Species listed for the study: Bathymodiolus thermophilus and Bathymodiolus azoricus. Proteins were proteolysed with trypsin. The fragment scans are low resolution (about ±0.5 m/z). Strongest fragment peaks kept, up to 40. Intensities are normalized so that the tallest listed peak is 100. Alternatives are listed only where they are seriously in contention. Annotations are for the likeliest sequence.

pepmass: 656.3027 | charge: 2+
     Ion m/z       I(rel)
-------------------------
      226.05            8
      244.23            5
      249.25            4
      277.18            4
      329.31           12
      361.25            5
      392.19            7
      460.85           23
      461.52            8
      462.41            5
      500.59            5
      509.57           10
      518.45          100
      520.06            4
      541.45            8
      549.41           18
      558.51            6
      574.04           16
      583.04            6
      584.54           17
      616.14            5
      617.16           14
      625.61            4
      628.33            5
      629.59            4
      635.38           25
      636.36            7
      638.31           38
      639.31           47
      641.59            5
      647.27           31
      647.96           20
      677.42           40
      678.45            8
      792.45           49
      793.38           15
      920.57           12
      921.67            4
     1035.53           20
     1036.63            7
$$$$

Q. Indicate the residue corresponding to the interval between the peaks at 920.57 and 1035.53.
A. The spacing of 114.96 matches aspartate (D), whose residue mass is 115.03.

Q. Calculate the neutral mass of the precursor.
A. The value is 1310.591 Da, the product of (m/z − 1.00728) and 2.

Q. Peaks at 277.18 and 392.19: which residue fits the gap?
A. The step is 115.01; aspartate (D) has residue mass 115.03 and matches it.

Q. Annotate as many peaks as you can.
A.
  361.25 y(2) +WR
  549.41 y(4) +ST
  677.42 y(5) +Q
  792.45 y(6) +D
  920.57 y(7) +K
  460.85 y(7)^2
  1035.53 y(8) +D
  518.45 y(8)^2
  583.04 y(9)^2 +E
  277.18 b(2) +FE
  392.19 b(3) +D
  635.38 b(5) +KD
  574.04 y(9)-H2O^2
  249.25 a(2)
  647.27 precursor-H2O^2
  636.36 b(5) iso1
  678.45 y(5) iso1
  793.38 y(6) iso1
  921.67 y(7) iso1
  1036.63 y(8) iso1

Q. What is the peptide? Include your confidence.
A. FEDKDQSTWR
Conf.: firm

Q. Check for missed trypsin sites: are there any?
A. Cleavage was missed after K4, for a total of 1.